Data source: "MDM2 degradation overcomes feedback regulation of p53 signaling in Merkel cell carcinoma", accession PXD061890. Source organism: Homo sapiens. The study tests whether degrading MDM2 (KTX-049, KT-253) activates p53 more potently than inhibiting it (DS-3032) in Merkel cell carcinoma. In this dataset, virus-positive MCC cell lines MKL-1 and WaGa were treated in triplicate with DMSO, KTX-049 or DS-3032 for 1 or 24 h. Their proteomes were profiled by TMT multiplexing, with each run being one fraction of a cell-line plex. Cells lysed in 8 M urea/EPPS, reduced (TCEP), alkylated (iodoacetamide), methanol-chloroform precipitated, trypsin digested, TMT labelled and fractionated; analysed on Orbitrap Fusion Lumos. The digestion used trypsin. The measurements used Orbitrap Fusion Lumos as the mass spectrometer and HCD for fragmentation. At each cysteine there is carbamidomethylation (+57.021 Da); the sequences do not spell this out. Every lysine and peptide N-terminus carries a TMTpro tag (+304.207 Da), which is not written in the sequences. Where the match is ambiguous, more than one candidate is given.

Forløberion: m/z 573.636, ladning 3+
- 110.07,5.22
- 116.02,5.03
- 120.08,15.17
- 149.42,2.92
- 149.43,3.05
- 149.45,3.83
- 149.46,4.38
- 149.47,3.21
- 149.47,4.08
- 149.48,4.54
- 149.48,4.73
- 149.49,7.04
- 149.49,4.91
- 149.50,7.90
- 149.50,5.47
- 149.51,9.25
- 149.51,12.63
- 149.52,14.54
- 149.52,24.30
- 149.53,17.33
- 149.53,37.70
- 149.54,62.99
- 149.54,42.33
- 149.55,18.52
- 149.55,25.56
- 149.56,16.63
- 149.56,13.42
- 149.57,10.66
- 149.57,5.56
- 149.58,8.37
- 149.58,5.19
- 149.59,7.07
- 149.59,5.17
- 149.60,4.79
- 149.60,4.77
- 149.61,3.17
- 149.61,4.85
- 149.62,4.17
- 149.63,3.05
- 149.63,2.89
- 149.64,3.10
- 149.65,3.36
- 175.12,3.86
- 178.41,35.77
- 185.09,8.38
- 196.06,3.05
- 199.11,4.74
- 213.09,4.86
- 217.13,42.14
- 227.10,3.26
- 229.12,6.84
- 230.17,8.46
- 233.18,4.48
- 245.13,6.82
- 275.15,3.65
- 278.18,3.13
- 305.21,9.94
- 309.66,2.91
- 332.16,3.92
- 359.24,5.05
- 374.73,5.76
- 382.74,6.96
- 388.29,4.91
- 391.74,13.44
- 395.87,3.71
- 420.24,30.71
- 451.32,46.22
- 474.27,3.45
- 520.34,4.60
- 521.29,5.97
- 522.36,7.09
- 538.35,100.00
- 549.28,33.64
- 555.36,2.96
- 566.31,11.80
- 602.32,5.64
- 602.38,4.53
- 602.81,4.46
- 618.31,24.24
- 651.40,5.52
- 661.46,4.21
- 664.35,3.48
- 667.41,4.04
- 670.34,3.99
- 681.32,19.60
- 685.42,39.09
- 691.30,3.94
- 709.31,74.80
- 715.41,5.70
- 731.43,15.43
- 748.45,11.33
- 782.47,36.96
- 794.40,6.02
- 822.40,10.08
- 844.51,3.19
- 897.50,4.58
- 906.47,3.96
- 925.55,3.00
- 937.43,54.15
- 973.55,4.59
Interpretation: DECIDPFSK, probability 99%
Chemical formula: C63[13C]14H121N13[15N]4O24S; Explained intensity: 47%; Bonds covered: 8 of 8; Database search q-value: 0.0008; From protein: RNA polymerase II subunit A C-terminal domain phosphatase (CTDP1, Q9Y5B0); Taxon: Homo sapiens; Stretches of unproven order: none
Fragment assignments:
mz,ion
451.32,y1
538.35,y2
685.42,y3
782.47,y4
391.74,y4(2+)
897.50,y5
420.24,b1
549.28,b2
709.31,b3
822.40,b4
937.43,b5
520.34,y2-18
667.41,y3-18
382.74,y4-18(2+)
691.30,b3-18
521.29,a2
681.32,a3
794.40,a4
185.09,DP-28 internal
213.09,DP internal
217.13,PF-28 internal
229.12,ID internal
245.13,PF internal
332.16,PFS internal
120.08,immonium F
305.21,whole tag
Probably co-isolated: SPLELEPEAK, 3+, precursor 574.34. Ions: y2 522.36, b3 602.38, y3 651.40, b4 731.43, y4 748.45, b5 844.51, b6 973.55